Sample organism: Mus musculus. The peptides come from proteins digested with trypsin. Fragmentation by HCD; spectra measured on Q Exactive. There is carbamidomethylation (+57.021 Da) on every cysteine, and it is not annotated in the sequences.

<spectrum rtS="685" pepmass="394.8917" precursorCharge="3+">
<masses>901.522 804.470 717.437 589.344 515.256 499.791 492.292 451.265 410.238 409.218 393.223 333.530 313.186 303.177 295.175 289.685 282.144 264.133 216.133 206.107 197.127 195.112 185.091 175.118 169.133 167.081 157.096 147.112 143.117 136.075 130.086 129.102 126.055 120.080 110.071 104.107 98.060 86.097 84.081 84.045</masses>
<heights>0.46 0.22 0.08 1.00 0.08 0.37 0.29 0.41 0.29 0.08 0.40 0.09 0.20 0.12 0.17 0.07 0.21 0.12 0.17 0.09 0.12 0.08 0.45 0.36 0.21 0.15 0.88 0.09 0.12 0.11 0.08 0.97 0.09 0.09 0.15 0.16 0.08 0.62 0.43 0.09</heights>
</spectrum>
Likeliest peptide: PSPPSKPVFAR
Probability correct: 99%
Alternative assignments: none
PTMs: none | Chemical formula: C55H87N15O14 | Precursor mass error: -2.0 ppm | Explained intensity: 71% | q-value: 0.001 | Specificity: one end was not made by the enzyme
Fragment matches: imm. K-NH3 at 84.08; imm. F at 120.08; a2 at 157.10; b2-H2O at 167.08; internal PV-CO at 169.13; y1 at 175.12; b2 at 185.09; internal PP at 195.11; internal PV at 197.13; internal SK at 216.13; b3-H2O at 264.13; b3 at 282.14; y5++ at 295.18; internal PSK at 313.19; y9+++ at 333.53; y3 at 393.22; internal PPSK at 410.24; y8++ at 451.27; y4 at 492.29; y9++ at 499.79; y5 at 589.34; y6 at 717.44; y7 at 804.47; y8 at 901.52